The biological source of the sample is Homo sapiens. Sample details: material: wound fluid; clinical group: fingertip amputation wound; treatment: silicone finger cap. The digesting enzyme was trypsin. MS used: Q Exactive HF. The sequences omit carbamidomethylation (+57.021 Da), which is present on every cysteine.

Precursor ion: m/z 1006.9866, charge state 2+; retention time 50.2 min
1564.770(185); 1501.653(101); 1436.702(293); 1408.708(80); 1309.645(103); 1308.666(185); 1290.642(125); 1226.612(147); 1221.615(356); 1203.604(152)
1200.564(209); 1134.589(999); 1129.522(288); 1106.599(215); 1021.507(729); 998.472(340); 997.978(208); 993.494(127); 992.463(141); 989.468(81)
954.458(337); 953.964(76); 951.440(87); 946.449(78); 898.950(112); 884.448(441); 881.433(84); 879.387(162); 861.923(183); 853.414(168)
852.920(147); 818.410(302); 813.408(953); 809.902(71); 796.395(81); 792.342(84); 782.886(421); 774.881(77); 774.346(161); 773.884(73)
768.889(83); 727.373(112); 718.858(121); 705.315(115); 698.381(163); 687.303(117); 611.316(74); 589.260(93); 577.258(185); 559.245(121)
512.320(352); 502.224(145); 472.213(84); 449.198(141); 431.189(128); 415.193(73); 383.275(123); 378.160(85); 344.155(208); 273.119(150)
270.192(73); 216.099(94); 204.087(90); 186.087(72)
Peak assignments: y4 (378.160), y5 +A (449.198), y6 +Q (577.258), y7 +Q (705.315), y8 +S (792.342), y9 +S (879.387), y10 +L (992.463), y11 +H (1129.522), y12 +A (1200.564), y15 +GED (1501.653), b2 +RL (270.192), b3 +L (383.275), b4 +E (512.320), b6 +GE (698.381), b7 +D (813.408), b8 +A (884.448), b9 +H (1021.507), b10 +L (1134.589), b11 +S (1221.615), b11²⁺ (611.316), b12 +S (1308.666), b13 +Q (1436.702), b13²⁺ (718.858), b14 +Q (1564.770), b14²⁺ (782.886), b15²⁺ +A (818.410), b16²⁺ +S (861.923), b18²⁺ +GQ (954.458), y2-H2O (216.099), y3-H2O (273.119), y5-H2O (431.189), y6-H2O (559.245), y7-H2O (687.303), y8-H2O (774.346), b11-H2O (1203.604), b12-H2O (1290.642), b14-H2O²⁺ (773.884), b15-NH3²⁺ (809.902), b16-H2O²⁺ (852.920), b16-NH3²⁺ (853.414), b17-H2O²⁺ (881.433), a10 (1106.599), a13 (1408.708), parent-H2O²⁺ (997.978), parent-NH3²⁺ (998.472), internal-GQ (186.087), internal-SQQ (344.155), internal-SQQA (415.193)
Sequence: RLLEGEDAHLSSQQASGQS, 99%
Elemental formula: C81H133N27O33
Precursor mass error: +1.4 ppm
Bond coverage: 15 of 18
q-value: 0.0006
Organism: Homo sapiens
Cleavage: one end was not made by the enzyme
Order not shown by the fragments: R1-L2, G5-E6, G17-Q18